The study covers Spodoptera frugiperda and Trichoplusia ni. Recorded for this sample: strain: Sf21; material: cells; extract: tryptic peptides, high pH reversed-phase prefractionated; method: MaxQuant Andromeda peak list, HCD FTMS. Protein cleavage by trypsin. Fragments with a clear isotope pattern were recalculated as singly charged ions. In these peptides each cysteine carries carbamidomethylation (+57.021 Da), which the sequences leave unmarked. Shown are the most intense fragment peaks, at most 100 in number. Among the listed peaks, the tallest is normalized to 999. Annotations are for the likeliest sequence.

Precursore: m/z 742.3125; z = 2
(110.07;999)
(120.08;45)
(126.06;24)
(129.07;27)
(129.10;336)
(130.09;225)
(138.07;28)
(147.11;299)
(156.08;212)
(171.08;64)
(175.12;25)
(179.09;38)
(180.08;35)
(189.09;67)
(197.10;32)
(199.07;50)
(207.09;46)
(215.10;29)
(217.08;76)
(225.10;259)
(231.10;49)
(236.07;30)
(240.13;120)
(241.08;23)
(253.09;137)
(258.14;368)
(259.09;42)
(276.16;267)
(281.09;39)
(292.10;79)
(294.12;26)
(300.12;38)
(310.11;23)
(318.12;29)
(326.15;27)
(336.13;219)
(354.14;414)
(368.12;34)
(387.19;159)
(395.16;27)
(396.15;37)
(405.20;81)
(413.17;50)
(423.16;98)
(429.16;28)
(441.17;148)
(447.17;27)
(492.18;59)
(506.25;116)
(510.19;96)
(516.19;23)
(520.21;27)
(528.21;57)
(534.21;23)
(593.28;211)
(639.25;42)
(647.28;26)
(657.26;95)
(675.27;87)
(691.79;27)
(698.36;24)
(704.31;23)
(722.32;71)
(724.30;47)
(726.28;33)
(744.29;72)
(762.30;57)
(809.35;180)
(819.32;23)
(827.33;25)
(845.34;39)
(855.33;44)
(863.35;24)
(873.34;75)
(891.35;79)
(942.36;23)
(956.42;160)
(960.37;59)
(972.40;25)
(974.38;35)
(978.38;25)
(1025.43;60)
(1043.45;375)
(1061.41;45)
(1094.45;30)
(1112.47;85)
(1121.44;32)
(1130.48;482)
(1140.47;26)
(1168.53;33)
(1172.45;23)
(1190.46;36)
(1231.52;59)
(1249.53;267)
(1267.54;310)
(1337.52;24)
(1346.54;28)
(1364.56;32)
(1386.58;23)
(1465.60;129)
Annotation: 110.07 Imm-H, 120.08 Imm-F, 129.10 y1-H2O+, 130.09 y1-NH3+, 147.11 y1+, 189.09 a2+, 197.10 internal HS-CO, 199.07 b2-H2O+, 207.09 internal HS-H2O, 217.08 b2+, 225.10 internal HS, 231.10 internal TE, 241.08 internal EE-H2O, 253.09 internal DH, 258.14 y2-H2O+, 259.09 internal EE, 276.16 y2+, 326.15 a3+, 336.13 b3-H2O+, 354.14 b3+, 387.19 y3-H2O+, 405.20 y3+, 423.16 b4-H2O+, 441.17 b4+, 447.17 internal ESTE, 506.25 y4+, 510.19 b5-H2O+, 528.21 b5+, 593.28 y5+, 647.28 a6+, 657.26 b6-H2O+, 675.27 b6+, 691.79 y12++, 704.31 y6-H2O+, 722.32 y6+, 744.29 b7-H2O+, 762.30 b7+, 809.35 y7+, 863.35 a8+, 873.34 b8-H2O+, 891.35 b8+, 956.42 y8+, 960.37 b9-H2O+, 978.38 b9+, 1025.43 y9-H2O+, 1043.45 y9+, 1061.41 b10-H2O+, 1112.47 y10-H2O+, 1130.48 y10+, 1190.46 b11-H2O+, 1249.53 y11-H2O+, 1267.54 y11+, 1337.52 b12+, 1364.56 y12-H2O+
Shortlist: {"TDHSSFSESTEEK": 0.99}
Monoisotopic mass: 1482.6110 Da | Share of listed intensity explained: 80% | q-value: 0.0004 | Measured neutral mass: 1482.610 Da | Residues the ladder does not order: none